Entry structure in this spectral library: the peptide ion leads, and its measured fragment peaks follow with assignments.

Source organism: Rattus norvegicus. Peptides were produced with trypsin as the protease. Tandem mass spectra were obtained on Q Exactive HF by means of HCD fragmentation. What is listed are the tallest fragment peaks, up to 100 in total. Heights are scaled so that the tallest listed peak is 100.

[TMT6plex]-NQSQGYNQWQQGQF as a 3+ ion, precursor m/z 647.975
-----
101.072	16% (immonium Q)
102.056	2%
110.072	15%
120.081	32% (immonium F)
133.044	3%
136.076	25% (immonium Y)
159.092	14% (immonium W)
166.087	17% (y(1))
169.061	3%
170.061	2%
175.119	10%
186.088	10%
193.098	4%
216.903	10%
226.083	2%
230.171	30% (intact tag)
231.114	3%
239.115	2%
240.099	4%
243.110	6%
247.179	2%
248.181	23%
257.125	2%
262.641	2%
271.151	4%
272.173	4%
276.135	4% (y(2)-H2O)
277.118	8% (y(2)-NH3)
279.664	2%
296.137	3%
297.119	5%
298.118	4%
301.245	3%
312.179	2%
314.147	4% (int(QQG))
315.260	7%
329.239	6%
331.212	2%
334.141	4% (y(3)-NH3)
335.181	2%
343.210	3%
343.254	16%
344.215	4% (b(1))
372.696	4%
376.277	10%
426.181	2%
428.311	2%
429.305	3%
433.299	3%
443.206	2% (int(QWQ))
453.752	3%
457.299	68%
472.273	9% (b(2))
503.294	2%
514.303	2%
521.841	2%
541.298	3% (b(3)-H2O)
542.862	2%
543.361	3%
554.310	3%
556.363	2%
556.857	6%
557.357	11%
559.304	9% (b(3))
575.280	5%
576.372	85%
599.401	4%
599.902	8%
604.368	100%
613.400	20%
613.900	29%
627.386	2%
630.388	3%
634.919	5%
635.425	6%
638.389	5%
638.879	3%
642.348	2%
646.354	2%
659.375	2%
659.808	2%
661.320	3%
687.358	11% (b(4))
688.473	2%
693.383	3%
744.385	18% (b(5))
759.424	3%
764.419	4%
861.415	3%
862.417	4%
879.457	3% (a(6))
892.015	3%
907.448	8% (b(6))
965.410	2%
977.522	2%
1004.470	2% (b(7)-NH3)
1021.489	5% (b(7))
1132.543	2%
1149.559	6% (b(8))
1150.548	4%
-----
Estimated confidence: 0.99

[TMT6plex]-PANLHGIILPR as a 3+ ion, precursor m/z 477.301
-----
101.072	2%
102.056	2%
110.063	2%
110.072	100% (immonium H)
112.087	7% (immonium R-NH3)
116.071	3%
120.081	14%
136.076	8%
140.082	2%
156.077	5%
158.093	6% (y(1)-NH3)
175.119	24% (y(1))
188.159	2%
195.088	3% (int(HG))
226.155	2%
230.171	29% (intact tag)
248.181	24%
251.150	2% (int(LH))
255.146	10% (y(2)-NH3)
272.172	5% (y(2))
284.199	3% (int(GII))
288.672	2%
304.294	3%
317.205	3%
330.703	2%
343.255	4%
349.244	3%
357.221	2%
366.178	3%
367.730	4%
376.277	20%
377.237	2%
380.732	2%
381.728	9% (b(5)++)
385.257	4% (y(3))
388.239	5%
394.700	3%
398.261	5% (b(2))
403.255	9% (y(7)++)
409.756	2%
410.238	14% (b(6)++)
417.270	2%
418.252	2%
423.276	2%
423.775	82%
430.288	2%
433.297	5%
447.291	4%
448.261	7%
449.238	6%
452.783	2%
453.289	2%
456.341	3%
462.333	5%
466.784	4% (b(7)++)
466.913	2%
468.295	3%
471.244	4%
471.565	2%
484.308	3% (a(3))
489.362	3%
490.322	2%
491.309	3%
498.342	14% (y(4))
507.311	2%
509.838	2%
512.304	34% (b(3))
523.342	7%
535.310	6%
543.334	3%
559.349	5%
574.352	2%
576.346	2%
593.406	10%
595.344	2%
597.393	15% (a(4))
602.419	3%
604.331	2%
611.427	8% (y(5))
623.364	2%
624.385	2%
625.388	31% (b(4))
627.807	2%
628.311	3%
636.304	7%
636.812	9%
636.934	3%
637.442	3%
637.922	6%
638.433	12%
651.330	6%
668.446	46% (y(6))
689.417	4%
693.380	5%
703.879	6%
704.379	8%
771.441	5%
798.454	2%
805.508	6% (y(7))
828.444	2%
-----
Estimated confidence: 0.99